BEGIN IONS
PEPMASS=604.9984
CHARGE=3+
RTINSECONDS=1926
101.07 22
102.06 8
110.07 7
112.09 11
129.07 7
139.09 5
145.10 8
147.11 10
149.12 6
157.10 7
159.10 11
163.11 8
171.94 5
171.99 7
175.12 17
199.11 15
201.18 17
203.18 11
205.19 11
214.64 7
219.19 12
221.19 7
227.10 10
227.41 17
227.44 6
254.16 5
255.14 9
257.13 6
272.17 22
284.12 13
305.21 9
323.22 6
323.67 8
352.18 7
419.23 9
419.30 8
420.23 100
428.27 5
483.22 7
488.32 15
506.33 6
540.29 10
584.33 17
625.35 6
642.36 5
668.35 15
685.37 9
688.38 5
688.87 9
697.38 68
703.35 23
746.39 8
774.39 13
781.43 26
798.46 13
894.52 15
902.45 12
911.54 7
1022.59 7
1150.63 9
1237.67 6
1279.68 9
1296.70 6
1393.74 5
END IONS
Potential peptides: {"[iTRAQ8plex]-DPEGAQILQERPR": 0.99}
Molecular formula: C70[13C]7H129N24[15N]O25; Precursor mass error: -3.5 ppm; Intensity explained: 67%; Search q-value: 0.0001; Organism: Capra hircus; Neutral mass: 1811.973 Da
Annotated peaks: 101.07 -> Imm-Q | 102.06 -> Imm-E | 112.09 -> Imm-R-NH3 | 129.07 -> int GA | 175.12 -> y1 | 199.11 -> int PE-CO | 214.64 -> y3++ | 227.10 -> int PE | 255.14 -> y2-NH3 | 257.13 -> int GAQ | 272.17 -> y2 | 284.12 -> int PEG | 420.23 -> b1 | 428.27 -> y3 | 483.22 -> int PEGAQ | 540.29 -> y4-NH3 | 584.33 -> y10++ | 668.35 -> y5-NH3 | 685.37 -> y5 | 688.38 -> y12-H2O++ | 688.87 -> y12-NH3++ | 697.38 -> y12++ | 703.35 -> b4 | 774.39 -> b5 | 781.43 -> y6-NH3 | 798.46 -> y6 | 894.52 -> y7-NH3 | 902.45 -> b6 | 911.54 -> y7 | 1150.63 -> y10-NH3 | 1279.68 -> y11-NH3 | 1296.70 -> y11 | 1393.74 -> y12

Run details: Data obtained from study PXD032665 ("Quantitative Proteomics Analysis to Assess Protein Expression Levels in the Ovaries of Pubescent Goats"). The sample under study is from Capra hircus. Sample details: strain: Anhui white goat; material: ovary; itraq mix: prepubertal and pubertal ovaries. For digestion, trypsin was used. Data were collected on Q Exactive HF.